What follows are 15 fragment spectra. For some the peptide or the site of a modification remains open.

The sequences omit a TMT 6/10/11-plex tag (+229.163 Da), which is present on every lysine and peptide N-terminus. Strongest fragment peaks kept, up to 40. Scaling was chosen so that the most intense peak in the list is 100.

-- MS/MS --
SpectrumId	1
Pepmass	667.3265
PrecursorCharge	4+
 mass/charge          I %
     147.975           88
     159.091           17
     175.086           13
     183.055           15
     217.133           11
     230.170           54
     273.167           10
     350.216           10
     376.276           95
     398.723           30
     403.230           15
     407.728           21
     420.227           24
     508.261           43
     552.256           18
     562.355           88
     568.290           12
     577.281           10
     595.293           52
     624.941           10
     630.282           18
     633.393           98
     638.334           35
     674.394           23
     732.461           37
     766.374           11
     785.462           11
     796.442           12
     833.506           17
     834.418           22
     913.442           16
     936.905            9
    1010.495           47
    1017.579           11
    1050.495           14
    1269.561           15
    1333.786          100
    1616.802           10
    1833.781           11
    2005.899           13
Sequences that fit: no peptide assigned

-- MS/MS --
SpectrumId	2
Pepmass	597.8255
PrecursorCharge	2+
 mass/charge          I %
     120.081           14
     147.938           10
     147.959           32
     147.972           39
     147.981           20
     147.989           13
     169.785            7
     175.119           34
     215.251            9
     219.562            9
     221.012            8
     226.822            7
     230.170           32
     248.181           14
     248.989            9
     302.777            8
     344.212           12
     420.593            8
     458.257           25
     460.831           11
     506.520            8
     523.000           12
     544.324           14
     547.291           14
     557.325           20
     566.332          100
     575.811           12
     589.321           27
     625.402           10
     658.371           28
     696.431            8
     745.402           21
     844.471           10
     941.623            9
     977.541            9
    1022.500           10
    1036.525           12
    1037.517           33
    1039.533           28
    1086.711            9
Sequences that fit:
* NNVTSFQR: 75%
Ion assignments:
mz,ion
175.119,y1 +R
344.212,b1 +N
458.257,b2 +N
557.325,b3 +V
658.371,b4 +T
745.402,b5 +S
120.081,F immonium
230.170,intact tag

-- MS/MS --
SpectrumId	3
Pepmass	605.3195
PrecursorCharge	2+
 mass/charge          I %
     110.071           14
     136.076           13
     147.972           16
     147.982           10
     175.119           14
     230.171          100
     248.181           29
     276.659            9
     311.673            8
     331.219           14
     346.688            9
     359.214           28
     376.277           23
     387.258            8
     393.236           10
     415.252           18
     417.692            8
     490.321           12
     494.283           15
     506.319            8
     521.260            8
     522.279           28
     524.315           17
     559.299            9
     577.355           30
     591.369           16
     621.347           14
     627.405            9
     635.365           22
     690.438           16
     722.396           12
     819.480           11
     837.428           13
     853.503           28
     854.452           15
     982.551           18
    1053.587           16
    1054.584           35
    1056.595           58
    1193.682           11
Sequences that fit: unidentified

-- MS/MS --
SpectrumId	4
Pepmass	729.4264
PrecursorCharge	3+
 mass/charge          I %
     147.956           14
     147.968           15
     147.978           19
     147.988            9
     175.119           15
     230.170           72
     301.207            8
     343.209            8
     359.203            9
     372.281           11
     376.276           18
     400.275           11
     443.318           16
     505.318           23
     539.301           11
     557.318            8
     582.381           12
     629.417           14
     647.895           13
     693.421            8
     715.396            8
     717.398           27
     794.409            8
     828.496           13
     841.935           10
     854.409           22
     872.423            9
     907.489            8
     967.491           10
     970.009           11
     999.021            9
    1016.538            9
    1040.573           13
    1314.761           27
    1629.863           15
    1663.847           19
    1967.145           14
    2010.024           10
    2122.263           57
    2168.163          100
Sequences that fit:
* AVLM[+15.9949]EKPDIVVGTPSR: 90%
Calculated monoisotopic mass: 2185.2546 Da; Explained intensity: 21%; From protein: Probable ATP-dependent RNA helicase DDX56 (DDX56, A0A8C0MJL0); Residues: 339-354; Protein's organism: Canis lupus
Ion assignments:
mz,ion
175.119,y1 +R
359.203,y3 +PS
828.496,y8
1040.573,y10 +PD
301.207,b1 +A
400.275,b2 +V
372.281,a2
230.170,intact tag

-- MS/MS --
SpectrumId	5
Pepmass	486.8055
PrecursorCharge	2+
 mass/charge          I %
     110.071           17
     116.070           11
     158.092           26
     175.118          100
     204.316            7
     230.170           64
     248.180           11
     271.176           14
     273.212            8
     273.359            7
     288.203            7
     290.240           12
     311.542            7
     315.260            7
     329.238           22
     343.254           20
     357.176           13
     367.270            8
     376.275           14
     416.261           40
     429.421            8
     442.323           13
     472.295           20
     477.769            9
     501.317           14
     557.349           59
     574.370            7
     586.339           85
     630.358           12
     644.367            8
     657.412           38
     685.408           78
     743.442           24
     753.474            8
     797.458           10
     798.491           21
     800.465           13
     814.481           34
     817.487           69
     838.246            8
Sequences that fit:
* LASPSLR: 25%
Ion assignments:
mz,ion
175.118,y1 +R
288.203,y2 +L
630.358,y6
343.254,b1 +L
501.317,b3 +AS
685.408,b5 +PS
798.491,b6 +L
158.092,y1-NH3
271.176,y2-NH3
315.260,a1
657.412,a5
230.170,intact tag

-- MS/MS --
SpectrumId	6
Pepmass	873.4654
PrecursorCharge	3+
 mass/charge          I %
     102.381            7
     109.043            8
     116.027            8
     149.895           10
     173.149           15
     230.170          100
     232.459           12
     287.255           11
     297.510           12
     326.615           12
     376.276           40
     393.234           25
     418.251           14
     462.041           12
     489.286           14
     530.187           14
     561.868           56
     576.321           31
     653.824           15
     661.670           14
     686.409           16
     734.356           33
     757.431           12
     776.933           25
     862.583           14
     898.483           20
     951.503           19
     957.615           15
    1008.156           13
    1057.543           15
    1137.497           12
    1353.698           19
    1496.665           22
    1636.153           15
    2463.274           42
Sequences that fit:
* STASIFDDEEGDLFKEK: 99%
Calculated monoisotopic mass: 2617.3732 Da; Explained intensity: 48%
Ion assignments:
mz,ion
376.276,y1 +K
862.583,y3 +KE
561.868,y5 2+ +LF
776.933,y9 2+
418.251,b2 +ST
489.286,b3 +A
576.321,b4 +S
951.503,b7 +IFD
1496.665,b12
1057.543,b15 2+ +LFK
230.170,intact tag

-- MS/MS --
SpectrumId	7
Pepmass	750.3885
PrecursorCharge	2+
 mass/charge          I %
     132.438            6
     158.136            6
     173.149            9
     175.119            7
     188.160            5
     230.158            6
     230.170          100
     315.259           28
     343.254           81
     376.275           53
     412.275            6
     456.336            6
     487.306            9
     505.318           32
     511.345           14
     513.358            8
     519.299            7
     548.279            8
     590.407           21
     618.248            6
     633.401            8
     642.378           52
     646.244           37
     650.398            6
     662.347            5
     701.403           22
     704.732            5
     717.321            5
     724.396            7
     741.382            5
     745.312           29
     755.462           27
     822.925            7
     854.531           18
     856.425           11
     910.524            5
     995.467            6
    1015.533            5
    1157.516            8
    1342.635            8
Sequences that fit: not identified

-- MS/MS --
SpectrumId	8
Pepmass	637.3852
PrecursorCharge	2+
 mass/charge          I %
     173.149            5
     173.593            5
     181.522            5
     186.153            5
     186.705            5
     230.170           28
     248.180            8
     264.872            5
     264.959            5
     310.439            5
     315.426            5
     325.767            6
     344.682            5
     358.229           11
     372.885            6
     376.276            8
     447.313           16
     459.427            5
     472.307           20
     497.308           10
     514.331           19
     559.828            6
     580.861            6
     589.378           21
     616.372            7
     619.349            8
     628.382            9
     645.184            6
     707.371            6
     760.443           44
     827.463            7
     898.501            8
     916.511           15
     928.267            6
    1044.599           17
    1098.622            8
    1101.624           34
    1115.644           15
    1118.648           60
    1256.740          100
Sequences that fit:
* QRPSEAK: 35%
Ion assignments:
mz,ion
376.276,y1 +K
447.313,y2 +A
760.443,y5 +PSE
358.229,b1 +Q
514.331,b2 +R
827.463,b5 +PSE
898.501,b6 +A
497.308,b2-NH3
628.382,parent-H2O 2+
230.170,intact tag

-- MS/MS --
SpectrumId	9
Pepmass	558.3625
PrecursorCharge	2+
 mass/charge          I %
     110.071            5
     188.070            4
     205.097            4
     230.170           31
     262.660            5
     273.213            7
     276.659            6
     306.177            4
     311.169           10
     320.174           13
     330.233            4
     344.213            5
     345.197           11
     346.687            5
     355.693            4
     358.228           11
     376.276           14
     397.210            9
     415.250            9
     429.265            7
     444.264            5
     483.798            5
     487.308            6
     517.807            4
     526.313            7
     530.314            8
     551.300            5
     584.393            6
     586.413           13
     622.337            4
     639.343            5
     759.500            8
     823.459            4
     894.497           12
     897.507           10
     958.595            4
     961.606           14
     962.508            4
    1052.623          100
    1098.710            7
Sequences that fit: unidentified

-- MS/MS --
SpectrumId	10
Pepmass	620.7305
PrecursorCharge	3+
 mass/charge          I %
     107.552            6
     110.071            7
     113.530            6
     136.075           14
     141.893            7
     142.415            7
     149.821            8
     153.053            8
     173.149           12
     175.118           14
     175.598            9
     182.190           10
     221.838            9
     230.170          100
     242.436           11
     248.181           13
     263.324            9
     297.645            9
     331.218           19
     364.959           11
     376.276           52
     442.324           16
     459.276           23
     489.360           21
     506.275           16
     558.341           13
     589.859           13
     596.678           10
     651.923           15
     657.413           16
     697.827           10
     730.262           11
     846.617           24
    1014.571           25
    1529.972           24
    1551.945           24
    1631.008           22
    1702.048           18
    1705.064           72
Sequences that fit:
* TQVVLEDKLK: 98%
Calculated monoisotopic mass: 1859.1700 Da; Explained intensity: 47%
Ion assignments:
mz,ion
376.276,y1 +K
489.360,y2 +L
846.617,y3 +K
651.923,y7 2+
1529.972,y9 +QV
331.218,b1 +T
459.276,b2 +Q
558.341,b3 +V
657.413,b4 +V
1014.571,b7 +LED
230.170,intact tag

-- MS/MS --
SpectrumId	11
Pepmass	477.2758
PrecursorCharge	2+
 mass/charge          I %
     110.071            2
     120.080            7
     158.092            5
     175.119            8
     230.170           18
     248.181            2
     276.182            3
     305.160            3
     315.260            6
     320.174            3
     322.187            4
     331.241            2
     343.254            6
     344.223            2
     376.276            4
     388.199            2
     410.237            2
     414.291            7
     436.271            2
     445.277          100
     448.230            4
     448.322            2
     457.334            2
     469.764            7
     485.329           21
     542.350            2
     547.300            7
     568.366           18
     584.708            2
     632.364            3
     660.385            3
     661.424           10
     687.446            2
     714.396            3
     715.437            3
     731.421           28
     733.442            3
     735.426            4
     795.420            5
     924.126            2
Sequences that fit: no reliable match

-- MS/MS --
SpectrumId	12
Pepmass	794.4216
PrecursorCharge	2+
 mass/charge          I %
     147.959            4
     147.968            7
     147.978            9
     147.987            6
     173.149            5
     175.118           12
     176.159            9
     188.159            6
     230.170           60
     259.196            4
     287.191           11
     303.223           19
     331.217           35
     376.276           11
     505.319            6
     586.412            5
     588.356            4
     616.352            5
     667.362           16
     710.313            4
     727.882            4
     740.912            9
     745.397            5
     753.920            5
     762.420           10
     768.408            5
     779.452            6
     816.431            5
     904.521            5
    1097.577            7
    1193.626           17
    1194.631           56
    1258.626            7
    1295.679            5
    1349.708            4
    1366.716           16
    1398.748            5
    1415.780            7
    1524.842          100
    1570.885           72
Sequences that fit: not identified

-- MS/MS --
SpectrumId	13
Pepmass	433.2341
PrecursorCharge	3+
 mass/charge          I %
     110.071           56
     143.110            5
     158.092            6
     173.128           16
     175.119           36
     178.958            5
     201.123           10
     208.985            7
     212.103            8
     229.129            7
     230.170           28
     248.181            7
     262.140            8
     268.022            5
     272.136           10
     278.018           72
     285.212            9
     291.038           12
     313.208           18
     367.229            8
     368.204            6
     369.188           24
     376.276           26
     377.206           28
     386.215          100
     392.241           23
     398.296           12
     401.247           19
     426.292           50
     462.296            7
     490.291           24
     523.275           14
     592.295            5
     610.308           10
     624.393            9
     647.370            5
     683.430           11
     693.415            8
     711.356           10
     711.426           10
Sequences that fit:
* M[+15.9949]LPGLNHDR: 45%
Ion assignments:
mz,ion
175.119,y1 +R
711.356,y6
377.206,b1 +M[+15.9949]
490.291,b2 +L
158.092,y1-NH3
272.136,y2-H2O
426.292,b2-CH4SO
462.296,a2
110.071,H immonium
230.170,intact tag

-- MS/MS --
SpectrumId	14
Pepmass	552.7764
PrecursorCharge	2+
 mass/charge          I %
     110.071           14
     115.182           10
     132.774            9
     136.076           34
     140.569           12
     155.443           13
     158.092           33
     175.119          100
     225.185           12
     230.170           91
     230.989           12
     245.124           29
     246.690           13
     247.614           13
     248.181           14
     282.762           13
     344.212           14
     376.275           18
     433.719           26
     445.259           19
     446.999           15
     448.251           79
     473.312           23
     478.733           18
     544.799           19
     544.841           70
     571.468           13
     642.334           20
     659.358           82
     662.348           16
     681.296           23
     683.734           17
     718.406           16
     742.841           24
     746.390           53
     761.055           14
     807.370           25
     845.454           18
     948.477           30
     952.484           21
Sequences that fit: unknown

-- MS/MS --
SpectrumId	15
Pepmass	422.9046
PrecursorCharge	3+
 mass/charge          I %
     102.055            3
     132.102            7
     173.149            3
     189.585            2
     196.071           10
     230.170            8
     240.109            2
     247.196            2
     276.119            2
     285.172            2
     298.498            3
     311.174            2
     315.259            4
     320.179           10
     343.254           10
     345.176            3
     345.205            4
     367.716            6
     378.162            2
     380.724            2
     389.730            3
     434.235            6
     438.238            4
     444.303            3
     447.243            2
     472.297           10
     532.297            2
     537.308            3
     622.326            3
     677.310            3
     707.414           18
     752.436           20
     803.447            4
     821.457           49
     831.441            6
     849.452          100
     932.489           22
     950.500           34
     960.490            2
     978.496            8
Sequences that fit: no reliable match

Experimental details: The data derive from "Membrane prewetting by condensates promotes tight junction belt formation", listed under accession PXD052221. Biological source: Canis lupus familiaris. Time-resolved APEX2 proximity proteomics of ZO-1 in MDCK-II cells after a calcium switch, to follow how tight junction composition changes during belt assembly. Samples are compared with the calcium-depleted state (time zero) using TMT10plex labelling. Proteins were digested with trypsin. MS instrument: Orbitrap Fusion Lumos.